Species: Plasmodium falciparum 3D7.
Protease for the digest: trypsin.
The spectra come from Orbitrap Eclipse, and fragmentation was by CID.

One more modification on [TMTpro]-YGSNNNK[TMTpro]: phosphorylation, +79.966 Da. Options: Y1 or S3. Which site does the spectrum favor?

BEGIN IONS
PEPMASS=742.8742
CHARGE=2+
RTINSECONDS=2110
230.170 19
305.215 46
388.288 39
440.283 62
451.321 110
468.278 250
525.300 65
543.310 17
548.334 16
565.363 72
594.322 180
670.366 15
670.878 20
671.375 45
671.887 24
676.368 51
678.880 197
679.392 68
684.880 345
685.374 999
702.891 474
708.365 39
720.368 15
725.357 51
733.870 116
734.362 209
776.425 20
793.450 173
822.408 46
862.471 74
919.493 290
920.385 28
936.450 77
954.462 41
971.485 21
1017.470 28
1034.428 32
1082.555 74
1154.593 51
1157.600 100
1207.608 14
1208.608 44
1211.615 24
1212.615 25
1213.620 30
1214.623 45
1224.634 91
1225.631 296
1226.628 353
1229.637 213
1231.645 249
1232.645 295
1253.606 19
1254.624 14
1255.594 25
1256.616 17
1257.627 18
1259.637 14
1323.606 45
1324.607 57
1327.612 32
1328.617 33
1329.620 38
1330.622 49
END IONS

The observation of b1 at 468.278, b2 at 525.300 and y6 at 1017.470 is consistent with S3 and inconsistent with Y1. S3 is the modified position, so the peptide reads [TMTpro]-YGS[Phospho]NNNK[TMTpro].

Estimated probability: 99%
Ions assigned: intact tag at 305.215, a1 at 440.283, y1 at 451.321, b1 at 468.278, b2 at 525.300, y2-NH3 at 548.334, y2 at 565.363, b3-H3PO4 at 594.322, b4-H3PO4 at 708.365, precursor-H2O 2+ at 733.870, precursor-NH3 2+ at 734.362, y4-NH3 at 776.425, y4 at 793.450, b5-H3PO4 at 822.408, y5-H3PO4 at 862.471, y6-H3PO4 at 919.493, b5 at 920.385, b6-H3PO4 at 936.450, y6 at 1017.470, b6 at 1034.428